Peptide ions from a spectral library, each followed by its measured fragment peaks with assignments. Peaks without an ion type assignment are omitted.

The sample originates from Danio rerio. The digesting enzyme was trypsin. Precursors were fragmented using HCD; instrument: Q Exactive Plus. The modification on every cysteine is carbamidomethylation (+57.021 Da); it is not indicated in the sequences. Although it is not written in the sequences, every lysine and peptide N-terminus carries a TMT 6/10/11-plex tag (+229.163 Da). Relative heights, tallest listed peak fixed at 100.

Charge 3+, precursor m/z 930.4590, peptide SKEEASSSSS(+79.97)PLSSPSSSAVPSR
m/z 175.119 (8) (y1) / m/z 230.170 (10) (cleaved tag) / m/z 342.176 (8) (y3-NH3) / m/z 359.203 (48) (y3) / m/z 402.255 (7) (b3^2) /
m/z 444.231 (5) (y9^2) / m/z 458.269 (8) (y4) / m/z 466.775 (15) (b4^2) / m/z 502.293 (9) (b5^2) / m/z 529.307 (5) (y5) /
m/z 545.809 (10) (b6^2) / m/z 580.320 (3) (b7-H2O^2) / m/z 589.325 (17) (b7^2) / m/z 616.339 (7) (y6) / m/z 623.836 (12) (b8-H2O^2) /
m/z 632.841 (28) (b8^2) / m/z 636.332 (6) (y13^2) / m/z 667.352 (5) (b9-H2O^2) / m/z 676.357 (10) (b9^2) / m/z 685.361 (3) (y7-H2O) /
m/z 710.867 (100) (b10-H3PO4^2) / m/z 790.402 (7) (y8) / m/z 815.931 (4) (b12-H3PO4^2) / m/z 859.455 (3) (b13-H3PO4^2) / m/z 864.922 (11) (b12^2) /
m/z 887.455 (64) (y9) / m/z 897.797 (46) (parent-H3PO4^3) / m/z 899.432 (13) (b13-H2O^2) / m/z 924.451 (14) (parent-H2O^3) / m/z 932.545 (4) (b4) /
m/z 974.486 (36) (y10) / m/z 1003.583 (4) (b5) / m/z 1043.507 (3) (y11-H2O) / m/z 1061.519 (50) (y11) / m/z 1090.617 (5) (b6) /
m/z 1174.600 (7) (y12) / m/z 1177.644 (5) (b7) / m/z 1216.080 (5) (b20^2) / m/z 1236.682 (3) (a8) / m/z 1259.125 (3) (b22-H3PO4^2) /
m/z 1259.628 (7) (b22-H3PO4^2 isotope) / m/z 1264.678 (11) (b8) / m/z 1271.656 (49) (y13) / m/z 1340.673 (3) (y14-H3PO4) / m/z 1420.731 (12) (b10-H3PO4)
Confidence in the match: 95%
Could also be: SKEEASSSS(+79.97)SPLSSPSSSAVPSR (confidence 5%)

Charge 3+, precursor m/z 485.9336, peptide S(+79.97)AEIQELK
m/z 101.071 (24) (imm(Q)) / m/z 102.055 (13) (imm(E)) / m/z 230.169 (21) (cleaved tag) / m/z 364.727 (9) (y4-H2O^2) / m/z 370.227 (16) (b2-H3PO4) /
m/z 376.274 (100) (y1) / m/z 397.166 (8) (b1) / m/z 489.359 (52) (y2) / m/z 499.270 (28) (b3-H3PO4) / m/z 569.251 (9) (a3) /
m/z 597.247 (76) (b3) / m/z 600.389 (10) (y3-H2O) / m/z 612.353 (22) (b4-H3PO4) / m/z 618.398 (49) (y3) / m/z 682.335 (11) (a4) /
m/z 710.328 (28) (b4) / m/z 729.429 (6) (y4-NH3) / m/z 740.406 (8) (b5-H3PO4) / m/z 746.456 (13) (y4)
Confidence in the match: 99%

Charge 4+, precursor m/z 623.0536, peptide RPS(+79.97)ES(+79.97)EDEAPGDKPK
m/z 112.087 (5) (imm(R-NH3)) / m/z 230.170 (30) (cleaved tag) / m/z 276.676 (14) (b3-H3PO4^2) / m/z 341.197 (20) (b4-H3PO4^2) / m/z 367.233 (7) (y6^3) /
m/z 376.275 (18) (y1) / m/z 386.271 (7) (b1) / m/z 415.796 (49) (y3^2) / m/z 424.696 (13) (b5-H3PO4^2) / m/z 473.330 (11) (y2) /
m/z 489.219 (5) (b6-H3PO4^2) / m/z 501.819 (7) (y5^2) / m/z 546.729 (6) (b7-H3PO4^2) / m/z 550.347 (50) (y6^2) / m/z 585.865 (14) (y7^2) /
m/z 598.557 (96) (parent-H3PO4^4) / m/z 598.807 (100) (parent-H3PO4^4 isotope) / m/z 611.253 (8) (b8-H3PO4^2) / m/z 641.380 (6) (y8-H2O^2) / m/z 646.768 (7) (b9-H3PO4^2) /
m/z 650.387 (15) (y8^2) / m/z 660.239 (5) (b8^2) / m/z 707.899 (10) (y9^2) / m/z 772.423 (8) (y10^2) / m/z 806.929 (13) (y11-H3PO4^2)
Confidence in the match: 99%

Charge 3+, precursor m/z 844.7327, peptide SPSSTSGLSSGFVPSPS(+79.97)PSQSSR
m/z 120.081 (57) (imm(F)) / m/z 157.097 (7) (internal PS-CO) / m/z 167.081 (5) (internal PS-H2O) / m/z 175.119 (8) (y1) / m/z 177.102 (5) (internal GF-CO) /
m/z 185.092 (12) (internal PS) / m/z 205.097 (3) (internal GF) / m/z 214.082 (7) (internal SSG-H2O) / m/z 230.170 (27) (cleaved tag) / m/z 232.092 (4) (internal SSG) /
m/z 262.151 (4) (y2) / m/z 265.058 (5) (internal PS(+79.97)) / m/z 292.129 (5) (internal SGF) / m/z 317.202 (9) (b1) / m/z 349.182 (9) (y3) /
m/z 365.677 (5) (y7-H3PO4^2) / m/z 379.160 (4) (internal SSGF) / m/z 414.203 (11) (y8-H3PO4^2) / m/z 463.191 (41) (y8^2) / m/z 477.243 (4) (y4) /
m/z 501.287 (7) (b3) / m/z 506.246 (7) (y10-H3PO4^2) / m/z 506.707 (4) (y9^2) / m/z 555.234 (20) (y10^2) / m/z 588.318 (8) (b4) /
m/z 604.768 (5) (y11^2) / m/z 661.325 (40) (y6) / m/z 689.364 (13) (b5) / m/z 776.398 (11) (b6) / m/z 815.411 (4) (b7-H2O) /
m/z 827.398 (25) (y8-H3PO4) / m/z 833.418 (48) (b7) / m/z 914.430 (4) (y9-H3PO4) / m/z 918.507 (6) (a8) / m/z 925.374 (11) (y8) /
m/z 946.502 (29) (b8) / m/z 1011.484 (100) (y10-H3PO4) / m/z 1033.536 (11) (b9) / m/z 1091.451 (11) (y10-H2O) / m/z 1109.460 (42) (y10) /
m/z 1110.556 (4) (y11-H3PO4) / m/z 1120.566 (6) (b10) / m/z 1159.578 (5) (b11-H2O) / m/z 1177.588 (30) (b11) / m/z 1208.529 (4) (y11) /
m/z 1296.662 (7) (a12) / m/z 1324.657 (23) (b12) / m/z 1423.726 (14) (b13)
Confidence in the match: 99%

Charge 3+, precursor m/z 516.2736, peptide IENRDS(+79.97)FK
m/z 120.081 (4) (imm(F)) / m/z 230.170 (13) (cleaved tag) / m/z 315.258 (1) (a1) / m/z 343.254 (3) (b1) / m/z 371.723 (2) (b4^2) /
m/z 376.275 (10) (y1) / m/z 429.236 (8) (b5^2) / m/z 444.300 (1) (a2) / m/z 463.747 (9) (b6-H3PO4^2) / m/z 472.296 (5) (b2) /
m/z 483.612 (100) (parent-H3PO4^3) / m/z 489.272 (6) (y6-H3PO4^2) / m/z 510.267 (2) (parent-H2O^3) / m/z 523.343 (6) (y2) / m/z 537.282 (1) (b7-H3PO4^2) /
m/z 586.338 (1) (b3) / m/z 592.364 (4) (y3-H3PO4) / m/z 707.388 (2) (y4-H3PO4) / m/z 725.409 (1) (b4-NH3)
Confidence in the match: 99%

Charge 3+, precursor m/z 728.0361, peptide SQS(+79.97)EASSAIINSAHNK
m/z 102.055 (15) (imm(E)) / m/z 110.071 (85) (imm(H)) / m/z 230.170 (68) (cleaved tag) / m/z 314.192 (60) (y3^2) / m/z 317.202 (8) (b1) /
m/z 341.196 (7) (y4-NH3^2) / m/z 349.710 (11) (y4^2) / m/z 376.275 (62) (y1) / m/z 393.226 (11) (y5^2) / m/z 441.734 (9) (y6-NH3^2) /
m/z 445.258 (7) (b2) / m/z 450.247 (23) (y6^2) / m/z 490.318 (73) (y2) / m/z 506.790 (19) (y7^2) / m/z 514.281 (16) (b3-H3PO4) /
m/z 627.376 (62) (y3) / m/z 643.324 (11) (b4-H3PO4) / m/z 695.379 (100) (parent-H3PO4^3) / m/z 698.413 (26) (y4) / m/z 722.034 (16) (parent-H2O^3) /
m/z 741.301 (8) (b4) / m/z 785.444 (28) (y5) / m/z 812.335 (11) (b5) / m/z 881.357 (9) (b6-H2O) / m/z 899.488 (46) (y6) /
m/z 959.462 (22) (b8-H3PO4) / m/z 968.388 (8) (b7-H2O) / m/z 1012.572 (24) (y7) / m/z 1039.427 (22) (b8-H2O) / m/z 1057.437 (16) (b8) /
m/z 1072.545 (23) (b9-H3PO4) / m/z 1170.523 (22) (b9) / m/z 1185.629 (7) (b10-H3PO4)
Confidence in the match: 98%